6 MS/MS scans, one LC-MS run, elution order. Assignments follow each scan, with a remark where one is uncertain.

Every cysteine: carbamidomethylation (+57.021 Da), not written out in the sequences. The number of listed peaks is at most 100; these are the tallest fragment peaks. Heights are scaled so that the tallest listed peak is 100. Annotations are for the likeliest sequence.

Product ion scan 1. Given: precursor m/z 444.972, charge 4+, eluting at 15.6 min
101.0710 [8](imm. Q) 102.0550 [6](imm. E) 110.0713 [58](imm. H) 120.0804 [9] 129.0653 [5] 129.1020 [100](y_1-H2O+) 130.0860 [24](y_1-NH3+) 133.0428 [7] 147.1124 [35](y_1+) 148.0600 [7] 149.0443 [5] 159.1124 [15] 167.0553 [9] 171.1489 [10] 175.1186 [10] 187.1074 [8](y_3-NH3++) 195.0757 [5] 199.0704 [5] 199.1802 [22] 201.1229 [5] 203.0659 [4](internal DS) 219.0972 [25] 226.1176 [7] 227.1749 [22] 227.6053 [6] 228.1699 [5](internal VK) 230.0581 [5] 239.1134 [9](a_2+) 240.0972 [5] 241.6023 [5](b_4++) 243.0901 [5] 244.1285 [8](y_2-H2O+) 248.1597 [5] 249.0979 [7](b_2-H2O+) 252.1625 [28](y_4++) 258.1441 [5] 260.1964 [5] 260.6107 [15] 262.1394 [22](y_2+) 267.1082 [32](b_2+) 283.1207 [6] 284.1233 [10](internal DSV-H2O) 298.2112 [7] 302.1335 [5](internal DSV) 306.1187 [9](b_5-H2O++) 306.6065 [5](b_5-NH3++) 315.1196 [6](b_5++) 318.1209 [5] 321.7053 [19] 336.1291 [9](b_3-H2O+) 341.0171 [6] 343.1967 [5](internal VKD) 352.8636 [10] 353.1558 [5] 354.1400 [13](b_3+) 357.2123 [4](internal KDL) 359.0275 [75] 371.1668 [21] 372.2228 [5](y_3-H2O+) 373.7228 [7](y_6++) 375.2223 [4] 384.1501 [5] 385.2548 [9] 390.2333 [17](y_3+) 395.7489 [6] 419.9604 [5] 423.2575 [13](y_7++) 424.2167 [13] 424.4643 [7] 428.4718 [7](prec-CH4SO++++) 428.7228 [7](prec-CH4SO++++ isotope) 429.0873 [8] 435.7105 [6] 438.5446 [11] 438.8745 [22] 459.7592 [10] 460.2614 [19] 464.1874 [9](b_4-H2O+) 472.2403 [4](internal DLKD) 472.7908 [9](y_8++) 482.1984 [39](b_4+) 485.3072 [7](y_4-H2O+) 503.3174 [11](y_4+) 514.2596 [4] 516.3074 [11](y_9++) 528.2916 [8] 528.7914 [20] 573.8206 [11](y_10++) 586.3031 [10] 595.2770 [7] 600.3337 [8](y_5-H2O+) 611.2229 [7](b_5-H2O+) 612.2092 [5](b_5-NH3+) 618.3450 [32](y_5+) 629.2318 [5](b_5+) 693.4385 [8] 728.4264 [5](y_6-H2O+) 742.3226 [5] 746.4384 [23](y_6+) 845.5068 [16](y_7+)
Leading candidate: HESQM[Oxidation]DSVVKDLKDK as its M+2 isotope [firm]
Modified residues: oxidation on M5
Calculated monoisotopic mass: 1773.8567 Da

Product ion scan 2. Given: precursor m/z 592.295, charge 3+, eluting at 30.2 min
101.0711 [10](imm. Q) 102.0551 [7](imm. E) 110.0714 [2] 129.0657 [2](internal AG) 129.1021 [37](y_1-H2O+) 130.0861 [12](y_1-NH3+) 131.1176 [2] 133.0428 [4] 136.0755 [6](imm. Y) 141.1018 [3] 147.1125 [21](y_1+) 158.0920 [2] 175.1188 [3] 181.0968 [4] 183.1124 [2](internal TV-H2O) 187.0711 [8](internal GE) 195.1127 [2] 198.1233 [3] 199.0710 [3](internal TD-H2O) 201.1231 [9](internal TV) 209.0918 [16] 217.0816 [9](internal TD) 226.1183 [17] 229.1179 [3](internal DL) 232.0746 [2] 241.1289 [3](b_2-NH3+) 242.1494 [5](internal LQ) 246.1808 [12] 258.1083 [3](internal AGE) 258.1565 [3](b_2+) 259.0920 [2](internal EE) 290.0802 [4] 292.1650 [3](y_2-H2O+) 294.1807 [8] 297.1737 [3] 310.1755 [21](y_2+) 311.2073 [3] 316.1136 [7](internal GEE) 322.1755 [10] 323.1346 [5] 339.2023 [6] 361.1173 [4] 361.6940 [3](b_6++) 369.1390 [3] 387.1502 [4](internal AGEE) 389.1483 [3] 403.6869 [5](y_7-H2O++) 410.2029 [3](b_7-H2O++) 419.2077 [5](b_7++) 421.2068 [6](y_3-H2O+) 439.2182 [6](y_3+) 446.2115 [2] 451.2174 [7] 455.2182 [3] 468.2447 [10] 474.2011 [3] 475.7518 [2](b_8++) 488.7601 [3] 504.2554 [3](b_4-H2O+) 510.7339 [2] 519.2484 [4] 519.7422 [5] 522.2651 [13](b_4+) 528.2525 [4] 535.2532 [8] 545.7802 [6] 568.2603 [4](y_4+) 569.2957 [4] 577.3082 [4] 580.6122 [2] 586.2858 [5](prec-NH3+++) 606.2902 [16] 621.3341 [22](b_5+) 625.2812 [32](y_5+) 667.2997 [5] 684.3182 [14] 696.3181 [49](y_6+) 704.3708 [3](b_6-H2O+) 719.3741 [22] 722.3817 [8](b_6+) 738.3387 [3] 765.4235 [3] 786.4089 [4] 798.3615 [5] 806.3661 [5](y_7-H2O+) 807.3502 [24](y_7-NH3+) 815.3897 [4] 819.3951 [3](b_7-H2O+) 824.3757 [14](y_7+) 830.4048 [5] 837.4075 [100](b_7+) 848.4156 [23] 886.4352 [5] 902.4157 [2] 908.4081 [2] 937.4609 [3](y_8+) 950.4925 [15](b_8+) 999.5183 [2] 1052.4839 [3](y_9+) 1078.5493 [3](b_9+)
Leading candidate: TRYTVTDLQAGEEYK as its M+1 isotope [firm]
Modified residues: none
Calculated monoisotopic mass: 1772.8581 Da

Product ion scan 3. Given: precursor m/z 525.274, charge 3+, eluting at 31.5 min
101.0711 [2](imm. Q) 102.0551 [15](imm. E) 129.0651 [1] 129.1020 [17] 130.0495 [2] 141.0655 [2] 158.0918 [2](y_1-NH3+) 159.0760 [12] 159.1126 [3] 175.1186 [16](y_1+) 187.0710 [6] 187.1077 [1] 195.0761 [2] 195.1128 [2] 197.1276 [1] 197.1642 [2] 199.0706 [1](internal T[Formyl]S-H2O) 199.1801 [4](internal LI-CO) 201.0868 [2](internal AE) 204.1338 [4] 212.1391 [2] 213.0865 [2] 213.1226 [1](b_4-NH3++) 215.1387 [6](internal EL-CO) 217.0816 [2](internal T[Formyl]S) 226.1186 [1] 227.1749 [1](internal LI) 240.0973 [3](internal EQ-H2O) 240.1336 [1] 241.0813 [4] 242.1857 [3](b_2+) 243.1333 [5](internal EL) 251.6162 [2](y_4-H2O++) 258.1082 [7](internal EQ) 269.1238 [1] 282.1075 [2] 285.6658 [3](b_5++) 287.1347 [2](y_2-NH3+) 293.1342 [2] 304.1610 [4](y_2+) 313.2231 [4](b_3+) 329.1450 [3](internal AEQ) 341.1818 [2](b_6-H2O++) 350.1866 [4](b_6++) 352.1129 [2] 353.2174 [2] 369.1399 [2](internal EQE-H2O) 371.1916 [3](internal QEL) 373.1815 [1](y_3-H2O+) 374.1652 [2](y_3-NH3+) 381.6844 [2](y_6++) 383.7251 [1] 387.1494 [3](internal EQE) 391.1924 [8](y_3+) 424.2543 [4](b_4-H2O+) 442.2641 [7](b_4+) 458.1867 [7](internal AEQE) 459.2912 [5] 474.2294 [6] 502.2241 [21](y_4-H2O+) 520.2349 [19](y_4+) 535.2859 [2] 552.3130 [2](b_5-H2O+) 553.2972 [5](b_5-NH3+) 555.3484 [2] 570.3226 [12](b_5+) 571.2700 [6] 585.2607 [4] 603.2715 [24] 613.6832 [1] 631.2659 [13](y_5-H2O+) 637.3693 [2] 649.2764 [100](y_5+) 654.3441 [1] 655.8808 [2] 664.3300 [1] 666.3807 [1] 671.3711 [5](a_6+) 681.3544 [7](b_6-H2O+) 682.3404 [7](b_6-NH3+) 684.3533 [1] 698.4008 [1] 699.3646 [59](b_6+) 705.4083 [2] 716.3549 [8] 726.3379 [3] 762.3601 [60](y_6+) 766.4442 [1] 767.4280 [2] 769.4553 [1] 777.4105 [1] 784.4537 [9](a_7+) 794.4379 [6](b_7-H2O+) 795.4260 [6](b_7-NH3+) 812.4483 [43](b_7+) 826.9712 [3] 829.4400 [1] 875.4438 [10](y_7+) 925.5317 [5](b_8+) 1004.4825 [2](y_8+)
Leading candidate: KLAEQELIET[Formyl]SER [good]
Modified residues: formylation on T10
Calculated monoisotopic mass: 1572.7995 Da

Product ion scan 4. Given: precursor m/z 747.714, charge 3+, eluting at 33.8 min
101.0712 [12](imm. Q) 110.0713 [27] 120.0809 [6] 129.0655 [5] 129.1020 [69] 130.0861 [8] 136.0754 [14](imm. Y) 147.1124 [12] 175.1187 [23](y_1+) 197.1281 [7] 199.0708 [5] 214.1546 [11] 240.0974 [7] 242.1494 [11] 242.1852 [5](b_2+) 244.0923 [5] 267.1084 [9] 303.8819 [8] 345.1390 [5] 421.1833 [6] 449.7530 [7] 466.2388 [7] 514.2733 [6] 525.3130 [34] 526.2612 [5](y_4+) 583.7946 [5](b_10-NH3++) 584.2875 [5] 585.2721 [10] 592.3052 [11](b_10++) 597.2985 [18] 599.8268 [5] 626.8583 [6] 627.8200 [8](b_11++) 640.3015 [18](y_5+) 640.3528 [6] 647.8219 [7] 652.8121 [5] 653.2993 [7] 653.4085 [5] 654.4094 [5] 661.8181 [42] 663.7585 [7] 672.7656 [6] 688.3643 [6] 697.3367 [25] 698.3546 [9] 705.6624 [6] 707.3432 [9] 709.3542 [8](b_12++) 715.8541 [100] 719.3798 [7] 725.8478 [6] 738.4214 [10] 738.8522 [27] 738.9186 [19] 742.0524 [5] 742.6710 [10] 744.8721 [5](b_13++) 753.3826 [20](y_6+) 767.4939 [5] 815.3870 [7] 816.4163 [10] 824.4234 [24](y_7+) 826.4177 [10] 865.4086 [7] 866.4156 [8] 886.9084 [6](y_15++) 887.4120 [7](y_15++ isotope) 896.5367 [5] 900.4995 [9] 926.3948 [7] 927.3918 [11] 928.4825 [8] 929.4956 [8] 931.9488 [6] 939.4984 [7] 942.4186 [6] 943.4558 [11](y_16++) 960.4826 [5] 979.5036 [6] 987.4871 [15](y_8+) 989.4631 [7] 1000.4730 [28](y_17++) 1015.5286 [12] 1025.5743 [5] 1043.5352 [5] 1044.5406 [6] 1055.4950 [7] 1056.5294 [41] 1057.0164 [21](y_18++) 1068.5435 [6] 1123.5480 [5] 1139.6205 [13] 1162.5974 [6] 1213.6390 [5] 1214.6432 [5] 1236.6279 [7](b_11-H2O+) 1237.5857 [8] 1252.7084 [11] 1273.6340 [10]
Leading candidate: KLNIARN[Deamidated]EQDAYAINSYTR [tentative] or KLNIARNEQ[Deamidated]DAYAINSYTR [tentative]

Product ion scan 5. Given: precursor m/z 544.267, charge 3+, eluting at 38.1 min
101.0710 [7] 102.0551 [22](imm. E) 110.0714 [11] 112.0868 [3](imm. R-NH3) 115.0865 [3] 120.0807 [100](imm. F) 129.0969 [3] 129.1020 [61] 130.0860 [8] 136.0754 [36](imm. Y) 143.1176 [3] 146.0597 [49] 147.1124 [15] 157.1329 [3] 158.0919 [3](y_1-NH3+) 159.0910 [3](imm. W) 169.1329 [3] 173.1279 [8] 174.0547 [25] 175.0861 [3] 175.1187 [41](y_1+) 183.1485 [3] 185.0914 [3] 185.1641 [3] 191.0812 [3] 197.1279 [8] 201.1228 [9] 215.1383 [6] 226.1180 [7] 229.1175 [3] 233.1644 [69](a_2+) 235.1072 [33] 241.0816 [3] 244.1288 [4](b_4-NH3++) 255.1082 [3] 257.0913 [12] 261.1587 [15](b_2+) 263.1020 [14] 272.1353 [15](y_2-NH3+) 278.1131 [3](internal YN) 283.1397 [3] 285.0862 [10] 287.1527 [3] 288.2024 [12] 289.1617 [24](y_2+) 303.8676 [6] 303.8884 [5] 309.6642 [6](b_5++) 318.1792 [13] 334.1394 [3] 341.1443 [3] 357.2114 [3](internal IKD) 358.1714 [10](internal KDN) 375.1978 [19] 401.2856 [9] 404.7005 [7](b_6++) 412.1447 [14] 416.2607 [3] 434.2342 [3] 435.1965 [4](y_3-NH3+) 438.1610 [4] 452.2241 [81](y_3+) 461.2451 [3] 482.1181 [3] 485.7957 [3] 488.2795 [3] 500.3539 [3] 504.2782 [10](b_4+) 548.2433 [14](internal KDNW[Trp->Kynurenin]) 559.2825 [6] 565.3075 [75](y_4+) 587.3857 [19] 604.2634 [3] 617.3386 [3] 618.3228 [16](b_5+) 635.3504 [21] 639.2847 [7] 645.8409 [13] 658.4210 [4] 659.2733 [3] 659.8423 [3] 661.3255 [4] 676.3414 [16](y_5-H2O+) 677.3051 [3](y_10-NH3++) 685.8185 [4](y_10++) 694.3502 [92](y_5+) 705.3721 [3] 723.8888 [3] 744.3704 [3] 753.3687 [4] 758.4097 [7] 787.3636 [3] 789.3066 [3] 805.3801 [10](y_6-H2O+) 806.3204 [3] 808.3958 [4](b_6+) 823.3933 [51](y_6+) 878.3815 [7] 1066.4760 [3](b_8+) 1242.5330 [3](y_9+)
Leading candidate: FIKDNW[Trp->Kynurenin]EELYNR [good]
Modified residues: oxidation to kynurenine on W6
Calculated monoisotopic mass: 1629.7787 Da

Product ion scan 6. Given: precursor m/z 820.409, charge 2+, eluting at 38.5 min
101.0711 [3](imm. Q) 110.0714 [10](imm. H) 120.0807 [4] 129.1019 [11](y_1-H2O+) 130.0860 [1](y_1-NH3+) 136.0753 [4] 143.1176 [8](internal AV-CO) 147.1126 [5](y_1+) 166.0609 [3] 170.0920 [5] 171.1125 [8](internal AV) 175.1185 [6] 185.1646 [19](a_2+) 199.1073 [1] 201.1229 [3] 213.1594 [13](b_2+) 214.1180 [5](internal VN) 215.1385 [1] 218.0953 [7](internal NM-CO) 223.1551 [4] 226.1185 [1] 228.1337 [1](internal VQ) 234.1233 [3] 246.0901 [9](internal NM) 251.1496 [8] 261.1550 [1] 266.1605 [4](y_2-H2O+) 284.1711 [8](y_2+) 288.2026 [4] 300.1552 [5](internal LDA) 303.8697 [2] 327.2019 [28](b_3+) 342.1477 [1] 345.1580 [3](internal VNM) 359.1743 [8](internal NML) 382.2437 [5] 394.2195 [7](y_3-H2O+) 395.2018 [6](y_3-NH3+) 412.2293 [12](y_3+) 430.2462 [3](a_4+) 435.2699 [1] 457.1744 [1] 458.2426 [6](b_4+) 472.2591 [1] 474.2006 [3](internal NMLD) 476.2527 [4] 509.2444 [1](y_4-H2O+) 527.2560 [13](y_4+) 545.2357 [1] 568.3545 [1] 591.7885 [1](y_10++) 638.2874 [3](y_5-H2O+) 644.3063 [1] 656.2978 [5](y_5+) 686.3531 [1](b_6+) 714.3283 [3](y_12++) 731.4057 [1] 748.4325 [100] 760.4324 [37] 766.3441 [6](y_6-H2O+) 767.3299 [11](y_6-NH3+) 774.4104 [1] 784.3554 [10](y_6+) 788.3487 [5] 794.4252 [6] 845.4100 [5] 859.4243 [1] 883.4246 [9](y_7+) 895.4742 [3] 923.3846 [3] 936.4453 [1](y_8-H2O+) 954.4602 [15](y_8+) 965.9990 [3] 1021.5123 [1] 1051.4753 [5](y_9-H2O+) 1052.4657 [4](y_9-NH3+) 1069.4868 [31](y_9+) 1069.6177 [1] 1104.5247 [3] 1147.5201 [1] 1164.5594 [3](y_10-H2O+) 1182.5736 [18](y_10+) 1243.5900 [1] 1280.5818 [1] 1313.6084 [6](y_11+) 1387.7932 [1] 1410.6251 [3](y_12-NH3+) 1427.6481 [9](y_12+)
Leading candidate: LVNMLDAVQEN[Deamidated]QHK [firm]
Modified residues: deamidation on N11
Calculated monoisotopic mass: 1638.8036 Da

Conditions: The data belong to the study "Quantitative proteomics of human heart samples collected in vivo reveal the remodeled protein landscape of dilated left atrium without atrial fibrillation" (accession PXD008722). Organism(s): Homo sapiens. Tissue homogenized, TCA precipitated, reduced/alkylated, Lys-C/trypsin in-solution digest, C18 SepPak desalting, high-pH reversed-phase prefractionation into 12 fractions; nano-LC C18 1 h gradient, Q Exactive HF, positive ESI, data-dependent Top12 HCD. Sample conditions: material: right atrium biopsy; clinical group: mitral valve regurgitation; fraction: 12. Enzyme used for proteolysis: trypsin. Frag. method: HCD.